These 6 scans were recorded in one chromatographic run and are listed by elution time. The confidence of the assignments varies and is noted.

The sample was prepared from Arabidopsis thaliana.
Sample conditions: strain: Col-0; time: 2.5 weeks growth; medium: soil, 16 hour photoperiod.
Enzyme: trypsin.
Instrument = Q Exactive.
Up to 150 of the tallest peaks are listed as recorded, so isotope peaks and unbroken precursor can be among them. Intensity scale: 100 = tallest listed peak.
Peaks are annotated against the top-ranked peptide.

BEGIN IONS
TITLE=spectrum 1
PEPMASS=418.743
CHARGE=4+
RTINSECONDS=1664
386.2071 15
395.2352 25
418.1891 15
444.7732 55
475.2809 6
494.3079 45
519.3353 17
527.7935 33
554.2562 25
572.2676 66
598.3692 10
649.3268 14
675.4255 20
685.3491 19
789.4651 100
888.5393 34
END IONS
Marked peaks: 386.2071 b3, 395.2352 y6²⁺, 444.7732 y7²⁺, 494.3079 y8²⁺, 519.3353 y4, 554.2562 b5-H2O, 572.2676 b5, 675.4255 y5, 789.4651 y6, 888.5393 y7
Shortlist:
1) KQEEGIVVNK[+27.9949]FKPK - good
Mods: formylation on K10 | Theoretical neutral mass: 1670.9356 Da

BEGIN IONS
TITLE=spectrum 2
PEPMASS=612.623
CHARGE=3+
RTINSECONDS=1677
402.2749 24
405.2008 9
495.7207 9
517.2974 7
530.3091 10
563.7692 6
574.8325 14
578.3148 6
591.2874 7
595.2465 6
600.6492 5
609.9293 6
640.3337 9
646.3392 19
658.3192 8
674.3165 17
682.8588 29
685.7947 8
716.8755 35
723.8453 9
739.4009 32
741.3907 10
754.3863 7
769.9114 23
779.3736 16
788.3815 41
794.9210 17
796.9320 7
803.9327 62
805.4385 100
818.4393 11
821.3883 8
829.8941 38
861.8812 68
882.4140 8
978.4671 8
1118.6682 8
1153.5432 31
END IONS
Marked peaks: 402.2749 y4, 517.2974 y5, 591.2874 precursor-CH4SO³⁺, 646.3392 y6, 674.3165 y12²⁺, 723.8453 y13²⁺, 779.3736 y14-H2O²⁺, 788.3815 y14²⁺, 818.4393 y8, 829.8941 y15-CH4SO²⁺, 861.8812 y15²⁺, 1153.5432 y11
Shortlist:
1) LM[+15.9949]EVH[+57.0215]GDYTAEDVGVK - fair

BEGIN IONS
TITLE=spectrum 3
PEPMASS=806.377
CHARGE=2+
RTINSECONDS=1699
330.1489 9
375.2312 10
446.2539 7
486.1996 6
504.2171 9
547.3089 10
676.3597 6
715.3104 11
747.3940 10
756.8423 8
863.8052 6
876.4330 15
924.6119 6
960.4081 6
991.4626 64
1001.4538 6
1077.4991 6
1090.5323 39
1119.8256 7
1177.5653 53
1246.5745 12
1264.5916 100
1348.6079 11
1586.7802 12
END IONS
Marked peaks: 330.1489 b3-H2O, 375.2312 y3, 446.2539 y4, 504.2171 b5-H2O, 547.3089 y5, 676.3597 y6, 747.3940 y7, 756.8423 y14²⁺, 876.4330 y8, 991.4626 y9, 1001.4538 b10-CH4SO, 1090.5323 y10, 1177.5653 y11, 1246.5745 y12-H2O, 1264.5916 y12
Shortlist:
1) VTM[+15.9949]SSVDEAETAVEK - firm
Mods: oxidation on M3 | Theoretical neutral mass: 1610.7345 Da

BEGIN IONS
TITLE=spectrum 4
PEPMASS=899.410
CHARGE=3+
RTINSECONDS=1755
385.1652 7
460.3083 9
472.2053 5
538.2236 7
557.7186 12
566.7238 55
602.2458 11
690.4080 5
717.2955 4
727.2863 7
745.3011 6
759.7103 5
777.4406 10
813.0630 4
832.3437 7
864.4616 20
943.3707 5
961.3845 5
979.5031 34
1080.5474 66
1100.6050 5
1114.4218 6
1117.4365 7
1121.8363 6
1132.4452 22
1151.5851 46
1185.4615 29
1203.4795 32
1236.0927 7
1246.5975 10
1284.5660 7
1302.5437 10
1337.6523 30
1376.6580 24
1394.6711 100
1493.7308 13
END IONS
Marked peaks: 460.3083 y4, 472.2053 b5, 690.4080 y6, 727.2863 b8-H2O, 745.3011 b8, 777.4406 y7, 832.3437 b9, 864.4616 y8, 943.3707 b10-H2O, 961.3845 b10, 979.5031 y9, 1080.5474 y10, 1114.4218 b12-H2O, 1132.4452 b12, 1151.5851 y11, 1185.4615 b13-H2O, 1203.4795 b13, 1302.5437 b14, 1337.6523 y13, 1376.6580 y14-H2O, 1394.6711 y14, 1493.7308 y15
Shortlist:
1) SPAESSS[+27.9949]ASENGAVGGEATDSSTETVIK - speculative
2) SPAESS[+27.9949]SASENGAVGGEATDSSTETVIK - speculative
3) S[+27.9949]PAESSSASENGAVGGEATDSSTETVIK - speculative
4) SPAES[+27.9949]SSASENGAVGGEATDSSTETVIK - speculative
Positional isomers that this scan does not fully resolve.

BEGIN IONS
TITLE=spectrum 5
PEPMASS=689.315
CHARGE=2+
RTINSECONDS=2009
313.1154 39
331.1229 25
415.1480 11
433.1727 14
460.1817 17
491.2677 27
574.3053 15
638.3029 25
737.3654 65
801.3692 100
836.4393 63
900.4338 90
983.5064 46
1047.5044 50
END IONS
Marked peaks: 313.1154 b3-H2O, 331.1229 b3, 460.1817 b4-H2O, 491.2677 y4, 574.3053 y5-CH4SO, 638.3029 y5, 737.3654 y6-CH4SO, 801.3692 y6, 836.4393 y7-CH4SO, 900.4338 y7, 983.5064 y8-CH4SO, 1047.5044 y8
Shortlist:
1) DNTFVYM[+15.9949]C[+71.0371]GLK - fair

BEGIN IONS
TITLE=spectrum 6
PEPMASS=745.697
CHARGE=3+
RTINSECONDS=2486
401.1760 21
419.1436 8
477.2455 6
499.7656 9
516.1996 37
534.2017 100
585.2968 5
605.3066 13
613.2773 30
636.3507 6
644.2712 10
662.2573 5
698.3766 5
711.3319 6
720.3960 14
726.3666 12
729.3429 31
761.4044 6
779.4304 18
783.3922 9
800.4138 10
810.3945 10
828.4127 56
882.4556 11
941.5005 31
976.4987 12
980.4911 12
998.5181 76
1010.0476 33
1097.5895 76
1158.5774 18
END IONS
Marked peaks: 419.1436 y4-H2O, 499.7656 b10²⁺, 516.1996 y5-H2O, 534.2017 y5, 662.2573 y6, 711.3319 b7-H2O, 729.3429 b7, 800.4138 a8, 810.3945 b8-H2O, 828.4127 b8, 941.5005 b9, 980.4911 b10-H2O, 998.5181 b10, 1097.5895 b11
Shortlist:
1) SKPETGEVIGVFESLQPSDTD - good
Mods: none | Theoretical neutral mass: 2234.0590 Da